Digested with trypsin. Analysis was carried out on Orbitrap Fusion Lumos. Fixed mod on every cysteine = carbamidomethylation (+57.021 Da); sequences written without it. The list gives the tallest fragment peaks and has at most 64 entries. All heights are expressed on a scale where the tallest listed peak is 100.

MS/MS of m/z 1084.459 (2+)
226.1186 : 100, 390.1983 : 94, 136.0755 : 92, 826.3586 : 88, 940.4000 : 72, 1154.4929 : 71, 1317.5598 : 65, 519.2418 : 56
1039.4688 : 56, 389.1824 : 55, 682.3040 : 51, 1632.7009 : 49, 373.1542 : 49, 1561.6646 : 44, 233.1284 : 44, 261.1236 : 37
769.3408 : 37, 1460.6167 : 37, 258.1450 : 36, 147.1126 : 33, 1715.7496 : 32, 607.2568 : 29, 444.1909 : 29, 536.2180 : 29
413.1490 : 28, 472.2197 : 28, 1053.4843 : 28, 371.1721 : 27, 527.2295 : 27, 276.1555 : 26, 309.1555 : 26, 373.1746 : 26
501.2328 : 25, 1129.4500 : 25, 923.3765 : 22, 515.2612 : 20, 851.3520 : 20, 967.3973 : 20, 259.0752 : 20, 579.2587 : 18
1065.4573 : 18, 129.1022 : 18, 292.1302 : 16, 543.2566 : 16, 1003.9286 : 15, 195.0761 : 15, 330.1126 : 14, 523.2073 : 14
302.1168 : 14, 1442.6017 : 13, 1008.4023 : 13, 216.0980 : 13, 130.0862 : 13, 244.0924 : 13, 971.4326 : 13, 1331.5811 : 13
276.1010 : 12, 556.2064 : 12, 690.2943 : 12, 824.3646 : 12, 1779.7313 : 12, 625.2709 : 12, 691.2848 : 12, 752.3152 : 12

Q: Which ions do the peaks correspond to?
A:
| m/z | ion |
|---|---|
| 147.1126 | y1 |
| 276.1555 | y2 |
| 390.1983 | y3 |
| 519.2418 | y4 |
| 682.3040 | y5 |
| 769.3408 | y6 |
| 826.3586 | y7 |
| 940.4000 | y8 |
| 1039.4688 | y9 |
| 1154.4929 | y10 |
| 1317.5598 | y11 |
| 1460.6167 | y12 |
| 1561.6646 | y13 |
| 1632.7009 | y14 |
| 1779.7313 | y15 |
| 261.1236 | b2 |
| 389.1824 | b3 |
| 536.2180 | b4 |
| 607.2568 | b5 |
| 851.3520 | b7 |
| 1129.4500 | b9 |
| 129.1022 | y1-H2O |
| 130.0862 | y1-NH3 |
| 258.1450 | y2-H2O |
| 373.1746 | y3-NH3 |
| 501.2328 | y4-H2O |
| 752.3152 | y6-NH3 |
| 923.3765 | y8-NH3 |
| 1442.6017 | y12-H2O |
| 1715.7496 | y15-CH4SO |
| 371.1721 | b3-H2O |
| 472.2197 | b4-CH4SO |
| 543.2566 | b5-CH4SO |
| 690.2943 | b6-H2O |
| 1065.4573 | b9-CH4SO |
| 233.1284 | a2 |
| 579.2587 | a5 |
| 216.0980 | internal-EN-CO |
| 226.1186 | internal-PQ |
| 244.0924 | internal-EN |
| 276.1010 | internal-QM(+15.99) |
| 373.1542 | internal-PQM(+15.99) |
| 444.1909 | internal-PQM(+15.99)A |
| 523.2073 | internal-TE(+14.02)YD |
| 136.0755 | Y immonium |

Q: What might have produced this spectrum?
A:
1. YPQM(+15.99)ATE(+14.02)YDVNGSYENEK [good, 90%]